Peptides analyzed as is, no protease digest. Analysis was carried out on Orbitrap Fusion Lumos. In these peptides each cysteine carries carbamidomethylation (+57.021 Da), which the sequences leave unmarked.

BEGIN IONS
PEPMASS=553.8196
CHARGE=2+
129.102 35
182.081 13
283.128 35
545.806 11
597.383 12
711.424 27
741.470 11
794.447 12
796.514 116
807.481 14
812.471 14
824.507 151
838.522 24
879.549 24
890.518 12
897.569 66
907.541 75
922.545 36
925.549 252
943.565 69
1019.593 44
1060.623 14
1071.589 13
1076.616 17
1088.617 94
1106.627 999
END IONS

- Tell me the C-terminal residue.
  Tyrosine, Y.

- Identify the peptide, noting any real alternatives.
  SPKRKNITY
Estimated probability: 0.99

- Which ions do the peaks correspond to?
  182.081 [y_1] | 283.128 [y_2] | 794.447 [y_6] | 922.545 [y_7] | 1019.593 [y_8] | 597.383 [b_5] | 711.424 [b_6] | 824.507 [b_7] | 925.549 [b_8] | 807.481 [b_7-17] | 907.541 [b_8-18] | 796.514 [a_7] | 1106.627 [precursor]

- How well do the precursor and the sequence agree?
  m/z (calc) = 553.8195; error = +0.2 ppm.

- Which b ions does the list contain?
  b5, b6, b7 and b8.

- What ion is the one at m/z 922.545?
  The annotation at m/z 922.545 is y_7, which stands for the last 7 residues (KRKNITY), charge 1+.

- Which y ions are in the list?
  y1, y2, y6, y7 and y8.